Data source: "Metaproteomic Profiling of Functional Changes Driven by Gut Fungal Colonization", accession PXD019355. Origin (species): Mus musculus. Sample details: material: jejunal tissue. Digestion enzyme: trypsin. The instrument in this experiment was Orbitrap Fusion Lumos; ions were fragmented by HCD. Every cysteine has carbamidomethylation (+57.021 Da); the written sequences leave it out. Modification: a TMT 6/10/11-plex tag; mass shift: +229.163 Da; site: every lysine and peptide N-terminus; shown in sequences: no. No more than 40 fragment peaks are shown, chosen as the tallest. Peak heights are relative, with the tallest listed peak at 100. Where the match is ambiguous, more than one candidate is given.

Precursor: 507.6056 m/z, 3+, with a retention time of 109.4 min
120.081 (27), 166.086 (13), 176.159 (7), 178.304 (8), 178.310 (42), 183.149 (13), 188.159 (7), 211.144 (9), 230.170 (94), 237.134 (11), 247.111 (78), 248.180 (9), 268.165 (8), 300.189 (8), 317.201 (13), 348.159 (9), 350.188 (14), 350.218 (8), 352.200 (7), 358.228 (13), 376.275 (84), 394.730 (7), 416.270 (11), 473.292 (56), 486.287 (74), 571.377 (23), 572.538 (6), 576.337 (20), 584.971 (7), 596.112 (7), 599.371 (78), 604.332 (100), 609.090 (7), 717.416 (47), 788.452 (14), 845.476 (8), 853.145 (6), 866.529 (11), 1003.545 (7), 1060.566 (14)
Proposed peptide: SVGMIAGGTGITPM
Conf.: 99%
Mods: only the fixed ones
Molecular formula: C62[13C]4H114N15[15N]O20S2
Matched intensity: 48%
Bonds covered: 11 of 13
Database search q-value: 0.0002
Protein match: NADH-cytochrome b5 reductase 3 (Cyb5r3, Q9DCN2)
Location: 174-187
Protein's organism: Mus musculus
Termini: one end was not made by the enzyme
Ions assigned:
120.081 27 ?
166.086 13 ?
176.159 7 ?
178.304 8 ?
178.310 42 ?
183.149 13 ?
188.159 7 ?
211.144 9 ?
230.170 94 intact tag
237.134 11 ?
247.111 78 y(2)
248.180 9 ?
268.165 8 ?
300.189 8 ?
317.201 13 b(1)
348.159 9 y(3)
350.188 14 ?
350.218 8 ?
352.200 7 ?
358.228 13 ?
376.275 84 ?
394.730 7 ?
416.270 11 b(2)
473.292 56 b(3)
486.287 74 ?
571.377 23 ?
572.538 6 ?
576.337 20 a(4)
584.971 7 ?
596.112 7 ?
599.371 78 ?
604.332 100 b(4)
609.090 7 ?
717.416 47 b(5)
788.452 14 b(6)
845.476 8 b(7)
853.145 6 ?
866.529 11 ?
1003.545 7 b(9)
1060.566 14 b(10)